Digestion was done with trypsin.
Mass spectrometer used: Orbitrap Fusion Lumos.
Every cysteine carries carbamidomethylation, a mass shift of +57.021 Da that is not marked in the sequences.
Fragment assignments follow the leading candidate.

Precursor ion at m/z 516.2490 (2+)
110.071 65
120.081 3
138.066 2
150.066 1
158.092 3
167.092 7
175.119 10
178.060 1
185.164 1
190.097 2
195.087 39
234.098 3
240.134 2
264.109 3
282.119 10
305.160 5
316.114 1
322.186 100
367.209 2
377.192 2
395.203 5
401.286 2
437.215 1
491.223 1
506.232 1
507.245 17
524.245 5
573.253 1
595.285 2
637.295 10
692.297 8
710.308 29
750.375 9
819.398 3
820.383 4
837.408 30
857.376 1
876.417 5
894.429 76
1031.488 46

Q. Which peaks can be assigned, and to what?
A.
175.119,y1 +R
322.186,y2 +F
437.215,y3 +D
637.295,y5 +EA
750.375,y6 +I
837.408,y7 +S
894.429,y8 +G
195.087,b2 +HG
282.119,b3 +S
395.203,b4 +I
524.245,b5 +E
595.285,b6 +A
710.308,b7 +D
857.376,b8 +F
158.092,y1-NH3
305.160,y2-NH3
491.223,y4-NH3
819.398,y7-H2O
820.383,y7-NH3
876.417,y8-H2O
264.109,b3-H2O
377.192,b4-H2O
506.232,b5-H2O
692.297,b7-H2O
167.092,a2
367.209,a4
507.245,prec-H2O++
1031.488,prec
316.114,internal EAD
110.071,H immonium
120.081,F immonium

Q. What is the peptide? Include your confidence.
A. HGSIEADFR - 0.99